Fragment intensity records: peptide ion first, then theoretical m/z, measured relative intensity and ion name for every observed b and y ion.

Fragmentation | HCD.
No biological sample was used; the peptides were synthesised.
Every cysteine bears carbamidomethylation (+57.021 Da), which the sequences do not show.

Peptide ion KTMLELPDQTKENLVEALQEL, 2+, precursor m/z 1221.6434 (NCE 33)
132.10 13 y1
230.15 9 b2
261.14 3 y2
361.19 8 b3
389.20 16 y3
474.27 17 b4
502.29 4 y4
573.32 2 y5
603.32 45 b5
702.37 3 y6
707.87 2 b12^2
716.40 100 b6
764.89 8 b13^2
801.44 1 y7
821.43 10 b14^2
863.95 2 y15^2
870.96 8 b15^2
928.48 15 b8
935.48 9 b16^2
971.00 16 b17^2
1027.55 10 b18^2
1056.54 9 b9
1091.57 8 b19^2
1156.10 4 b20^2
1157.59 10 b10
1157.60 10 y20^2
1157.60 10 y10
1285.68 4 b11
1285.70 4 y11
1414.72 2 b12

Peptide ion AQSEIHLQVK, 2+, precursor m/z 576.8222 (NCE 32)
147.11 70 y1
200.10 80 b2
246.18 33 y2
287.14 14 b3
374.24 28 y3
416.18 7 b4
477.27 33 y8^2
487.32 32 y4
541.30 5 y9^2
624.38 55 y5
666.32 17 b6
737.47 30 y6
779.40 12 b7
866.51 18 y7
907.46 21 b8
953.54 100 y8
1006.53 10 b9

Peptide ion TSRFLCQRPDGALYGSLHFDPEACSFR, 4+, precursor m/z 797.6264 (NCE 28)
175.12 5 y1
285.13 3 y4^2
345.19 2 b3
409.22 2 y3
433.69 8 y7^2
491.21 1 y8^2
525.27 8 b8^2
569.25 4 y4
605.34 2 b5
631.31 31 b10^2
633.27 25 y10^2
640.29 11 y5
687.34 38 b18^3
689.81 2 y11^2
695.34 3 b12^2
736.37 15 b19^3
751.88 11 b13^2
761.84 2 y13^2
765.37 3 b6
774.71 90 b20^3
833.41 2 b14^2
843.37 3 y14^2
861.92 8 b15^2
866.38 100 y7
873.75 3 b23^3
893.43 2 b7
899.42 1 y23^3
905.44 27 b16^2
961.98 72 b17^2
963.94 7 y17^2
981.41 36 y8
1000.47 2 y25^3
1030.51 6 b18^2
1049.53 1 b8
1069.98 2 y19^2
1128.48 31 y9
1161.56 5 b20^2
1265.54 4 y10
1274.61 1 b22^2

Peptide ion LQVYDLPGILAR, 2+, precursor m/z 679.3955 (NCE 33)
175.12 5 y1
242.15 100 b2
246.16 2 y2
313.70 2 y6^2
341.22 18 b3
359.24 5 y3
472.32 1 y4
504.28 1 b4
529.35 4 y5
619.31 3 b5
626.40 70 y6
732.39 1 b6
739.48 52 y7
854.51 35 y8
999.55 1 b9
1017.57 72 y9
1116.64 83 y10
1244.70 1 y11